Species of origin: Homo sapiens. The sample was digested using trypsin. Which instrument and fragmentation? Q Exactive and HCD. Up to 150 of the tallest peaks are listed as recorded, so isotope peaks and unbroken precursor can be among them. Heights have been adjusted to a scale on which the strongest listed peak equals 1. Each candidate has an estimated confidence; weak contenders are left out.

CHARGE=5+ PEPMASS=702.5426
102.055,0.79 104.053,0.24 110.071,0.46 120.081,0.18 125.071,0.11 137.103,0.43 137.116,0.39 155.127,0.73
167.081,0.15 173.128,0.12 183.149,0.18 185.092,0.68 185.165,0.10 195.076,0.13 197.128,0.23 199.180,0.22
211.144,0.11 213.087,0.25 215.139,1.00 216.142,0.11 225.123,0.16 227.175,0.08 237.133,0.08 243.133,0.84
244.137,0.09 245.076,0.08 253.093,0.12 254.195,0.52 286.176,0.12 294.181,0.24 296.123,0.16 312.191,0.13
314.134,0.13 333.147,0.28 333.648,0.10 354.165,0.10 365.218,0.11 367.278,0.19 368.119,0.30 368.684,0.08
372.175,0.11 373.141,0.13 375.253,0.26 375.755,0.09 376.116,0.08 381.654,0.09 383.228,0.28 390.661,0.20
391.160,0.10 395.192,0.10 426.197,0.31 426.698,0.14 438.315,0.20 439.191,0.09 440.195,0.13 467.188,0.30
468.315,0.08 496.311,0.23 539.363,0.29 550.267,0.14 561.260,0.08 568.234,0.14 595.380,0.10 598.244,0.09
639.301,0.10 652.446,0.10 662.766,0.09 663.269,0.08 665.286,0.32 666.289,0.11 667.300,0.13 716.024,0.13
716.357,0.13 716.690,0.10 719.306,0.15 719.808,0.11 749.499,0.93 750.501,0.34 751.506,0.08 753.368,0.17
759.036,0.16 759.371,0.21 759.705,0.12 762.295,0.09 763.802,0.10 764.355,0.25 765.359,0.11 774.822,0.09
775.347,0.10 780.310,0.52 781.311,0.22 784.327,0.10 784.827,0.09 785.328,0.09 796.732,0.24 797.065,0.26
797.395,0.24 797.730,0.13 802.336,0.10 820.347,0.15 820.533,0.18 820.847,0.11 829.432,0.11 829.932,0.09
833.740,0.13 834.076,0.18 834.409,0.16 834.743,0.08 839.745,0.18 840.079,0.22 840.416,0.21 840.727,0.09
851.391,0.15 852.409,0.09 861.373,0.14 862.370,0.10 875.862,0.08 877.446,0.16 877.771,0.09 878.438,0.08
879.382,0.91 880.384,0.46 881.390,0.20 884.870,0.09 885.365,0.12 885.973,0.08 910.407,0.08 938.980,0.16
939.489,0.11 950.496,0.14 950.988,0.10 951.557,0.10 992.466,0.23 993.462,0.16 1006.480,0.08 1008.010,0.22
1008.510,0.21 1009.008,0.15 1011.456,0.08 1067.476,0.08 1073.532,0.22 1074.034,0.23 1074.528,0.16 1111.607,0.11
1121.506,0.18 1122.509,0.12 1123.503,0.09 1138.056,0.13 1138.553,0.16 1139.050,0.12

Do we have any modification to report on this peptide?
Yes, list a heavy SILAC label on R18, carbamidomethylation on C21 and a heavy SILAC label on K30.

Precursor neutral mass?
The calculation (m/z − 1.00728) × 5 returns 3507.677 Da.

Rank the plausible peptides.
DPTVHDDVLELEMDELNR[+10.0083]HEC[+57.0215]MAPLTALVK[+8.0142] (0.99)

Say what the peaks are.
  215.139 internal LT
  749.499 y7
  879.382 b8
  243.133 internal LE
  102.055 immonium E
  155.127 y1
  185.092 a2
  254.195 y2
  780.310 b7
  880.384 b8 iso1
  110.071 immonium H
  137.116 y1-H2O
  750.501 y7 iso1
  665.286 b6
  368.119 internal HDD
  467.188 internal VHDD
  539.363 y5
  383.228 internal APLT
  333.147 b6++
  375.253 y7++
  797.065 y20+++ iso1
  213.087 b2
  797.395 y20+++ iso2
  294.181 internal PLT-H2O
  104.053 immonium M
  796.732 y20+++
  197.128 internal LT-H2O
  496.311 internal PLTAL
  1074.034 y18++ iso1
  992.466 b9
  1008.010 y17++
  1073.532 y18++
  781.311 b7 iso1
  840.079 y21+++ iso1
  840.416 y21+++ iso2
  759.371 y19+++ iso1
  1008.510 y17++ iso1
  881.390 b8 iso2
  438.315 y4
  390.661 b7++
  367.278 y3
  820.533 y8
  183.149 internal PL-CO
  1121.506 b10
  839.745 y21+++
  296.123 b3-H2O
  877.446 y22+++
  759.036 y19+++
  1074.528 y18++ iso2
  225.123 internal LE-H2O
  993.462 b9 iso1
  1138.553 y19++ iso1
  1009.008 y17++ iso2
  851.391 a8
  861.373 b8-H2O
  950.496 y16++
  195.076 b2-H2O
  314.134 b3
  312.191 internal PLT
  716.024 y18+++
  716.357 y18+++ iso1
  440.195 b8++
  797.730 y20+++ iso3
  1138.056 y19++
  253.093 internal HD
  759.705 y19+++ iso2
  1139.050 y19++ iso2
  1122.509 b10 iso1
  286.176 internal LTA
  1111.607 y10
  666.289 b6 iso1
  829.432 y14++
  216.142 internal LT iso1
  372.175 internal ELE
  211.144 internal PL
  391.160 b7++ iso1
  716.690 y18+++ iso2
  395.192 b4-H2O
  354.165 internal ELE-H2O
  595.380 internal PLTALV
  333.648 b6++ iso1
  652.446 y6
  862.370 b8-H2O iso1
  381.654 b7-H2O++
  829.932 y14++ iso1
  244.137 internal LE iso1
  1123.503 b10 iso2
  375.755 y7++ iso1
  245.076 internal DE
  561.260 b10++
  885.973 y15++
  237.133 internal VH
  376.116 internal EMD
  751.506 y7 iso2

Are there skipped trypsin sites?
Missed sites: 0.

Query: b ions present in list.
b2, b3, b6, b7, b8, b9 and b10.